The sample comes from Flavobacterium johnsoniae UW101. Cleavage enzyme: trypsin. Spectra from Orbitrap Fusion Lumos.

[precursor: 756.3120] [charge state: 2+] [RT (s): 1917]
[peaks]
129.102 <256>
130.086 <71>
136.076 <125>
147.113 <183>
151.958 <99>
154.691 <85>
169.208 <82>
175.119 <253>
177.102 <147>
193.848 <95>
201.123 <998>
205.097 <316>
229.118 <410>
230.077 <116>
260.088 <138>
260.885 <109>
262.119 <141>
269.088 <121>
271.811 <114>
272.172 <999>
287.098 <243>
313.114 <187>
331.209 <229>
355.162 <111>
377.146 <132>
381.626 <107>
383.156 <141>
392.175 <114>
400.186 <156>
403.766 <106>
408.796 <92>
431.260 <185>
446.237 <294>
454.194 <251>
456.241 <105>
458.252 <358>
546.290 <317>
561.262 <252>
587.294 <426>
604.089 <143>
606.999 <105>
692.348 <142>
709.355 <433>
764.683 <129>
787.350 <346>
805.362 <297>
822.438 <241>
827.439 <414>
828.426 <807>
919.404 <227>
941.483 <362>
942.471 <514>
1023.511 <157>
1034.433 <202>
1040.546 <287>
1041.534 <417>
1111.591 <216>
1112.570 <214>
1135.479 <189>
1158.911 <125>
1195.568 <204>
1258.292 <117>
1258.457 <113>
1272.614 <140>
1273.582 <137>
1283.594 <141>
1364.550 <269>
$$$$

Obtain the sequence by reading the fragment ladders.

Given a precursor m/z of 756.3120 and a charge of 2+, the neutral mass equals 1510.609 Da.

y series, reading in from the C-terminus, initial value water plus a proton (19.018):
y1 175.119: +156.101 = R
y2 272.172: +97.053 = P
y3 458.252: +186.080 = W
y4 587.294: +129.042 = E
y? 805.362: +218.068 = tentatively A + M(+15.99), or M + S, order unknown
y? 919.404: +114.042 = N
y? 1034.433: +115.029 = D
y? 1135.479: +101.046 = T
y? 1364.550: +229.071 = tentatively D + N, order unknown
What remains between the final y ion and the whole peptide (MH+)? 147.07 = F

b ions in order from the N-terminus, measured from a proton (1.007):
b2 205.097: +204.090 = tentatively F + G, order unknown
b3 262.119: +57.022 = G
b4 377.146: +115.027 = D

b 205.097 plus y 1364.550 differs from the neutral mass plus two protons by 57.02 = G

These singly charged ions give only part of the sequence: FGGDTDN<218.068>EWPR.

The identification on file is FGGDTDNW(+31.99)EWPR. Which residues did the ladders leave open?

- W(+31.99): calculated 218.069, observed 218.068
Peptide mass: 1510.611 Da (calculated).

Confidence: 0.90
What each peak is: 175.119 is y1, 177.102 is a2, 205.097 is b2, 230.077 is internal GGD, 262.119 is b3, 272.172 is y2, 377.146 is b4, 458.252 is y3, 587.294 is y4, 787.350 is y5-H2O, 805.362 is y5, 919.404 is y6, 1034.433 is y7, 1135.479 is y8, 1364.550 is y11